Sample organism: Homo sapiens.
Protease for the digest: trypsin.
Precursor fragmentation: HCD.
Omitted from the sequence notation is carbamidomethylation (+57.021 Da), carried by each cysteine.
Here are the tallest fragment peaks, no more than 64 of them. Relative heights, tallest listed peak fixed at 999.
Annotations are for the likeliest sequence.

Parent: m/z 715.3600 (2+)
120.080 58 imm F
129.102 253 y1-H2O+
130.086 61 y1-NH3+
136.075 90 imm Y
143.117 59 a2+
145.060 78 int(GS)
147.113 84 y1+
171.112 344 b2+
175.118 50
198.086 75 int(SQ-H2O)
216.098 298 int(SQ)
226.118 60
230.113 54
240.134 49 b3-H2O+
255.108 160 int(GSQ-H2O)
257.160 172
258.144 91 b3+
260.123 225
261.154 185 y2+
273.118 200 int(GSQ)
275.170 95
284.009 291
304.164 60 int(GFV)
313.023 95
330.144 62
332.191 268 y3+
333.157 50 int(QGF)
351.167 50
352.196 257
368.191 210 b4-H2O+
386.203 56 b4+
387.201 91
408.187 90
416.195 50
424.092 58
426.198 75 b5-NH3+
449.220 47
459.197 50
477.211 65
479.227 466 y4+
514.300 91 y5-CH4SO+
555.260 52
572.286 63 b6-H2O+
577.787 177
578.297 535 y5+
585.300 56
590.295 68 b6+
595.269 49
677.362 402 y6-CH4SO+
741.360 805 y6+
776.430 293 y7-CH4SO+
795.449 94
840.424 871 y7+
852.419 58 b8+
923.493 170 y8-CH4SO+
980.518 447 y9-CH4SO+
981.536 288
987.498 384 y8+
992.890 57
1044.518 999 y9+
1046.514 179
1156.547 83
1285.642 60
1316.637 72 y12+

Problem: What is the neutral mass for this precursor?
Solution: By the relation M = (m/z − 1.00728) × 2, M is 1428.705 Da.

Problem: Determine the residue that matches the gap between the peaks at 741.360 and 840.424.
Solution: Spacing 99.064 -> valine (V), residue mass 99.068.

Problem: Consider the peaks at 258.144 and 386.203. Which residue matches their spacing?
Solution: Gap: 128.059 | Match: glutamine (Q) | Residue mass: 128.059

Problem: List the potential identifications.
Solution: LGSQGFVYVM[Oxidation]ANK [99%]